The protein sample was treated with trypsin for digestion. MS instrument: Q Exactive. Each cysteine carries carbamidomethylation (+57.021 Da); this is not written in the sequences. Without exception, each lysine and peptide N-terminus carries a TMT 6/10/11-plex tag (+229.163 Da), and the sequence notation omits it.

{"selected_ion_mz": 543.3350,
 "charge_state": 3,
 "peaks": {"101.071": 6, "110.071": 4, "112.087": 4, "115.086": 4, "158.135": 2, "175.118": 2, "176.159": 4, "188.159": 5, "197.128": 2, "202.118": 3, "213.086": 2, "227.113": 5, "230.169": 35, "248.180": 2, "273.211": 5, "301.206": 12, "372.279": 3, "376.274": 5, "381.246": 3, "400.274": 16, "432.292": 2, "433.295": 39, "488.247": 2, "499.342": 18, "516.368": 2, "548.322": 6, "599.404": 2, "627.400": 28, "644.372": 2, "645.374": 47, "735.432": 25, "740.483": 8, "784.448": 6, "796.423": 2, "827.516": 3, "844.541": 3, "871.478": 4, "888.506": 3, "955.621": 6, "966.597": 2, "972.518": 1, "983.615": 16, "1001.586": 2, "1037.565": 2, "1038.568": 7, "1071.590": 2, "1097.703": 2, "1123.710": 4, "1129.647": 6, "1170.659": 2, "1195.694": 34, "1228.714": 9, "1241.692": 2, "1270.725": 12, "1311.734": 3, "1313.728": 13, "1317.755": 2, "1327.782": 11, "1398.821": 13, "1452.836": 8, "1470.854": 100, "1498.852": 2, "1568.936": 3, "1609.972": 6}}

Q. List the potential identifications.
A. AVVAGSSPTKPR, 90%

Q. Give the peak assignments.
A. intact tag 230.169, b5+ 627.400, b3+ 499.342, b2+ 400.274, b1+ 301.206, y11+ 1327.782, y10+ 1228.714, y9+ 1129.647, a1+ 273.211, imm(R-NH3) 112.087, a2+ 372.279, y7+ 1001.586, a5+ 599.404, y1+ 175.118
Probably co-isolated: AVVQISRPDGK [z=3] - y1+ 376.274, y2+ 433.295, y3+ 548.322, y4+ 645.374, b5+ 740.483, b6+ 827.516, y6+ 888.506, b7+ 983.615, b9+ 1195.694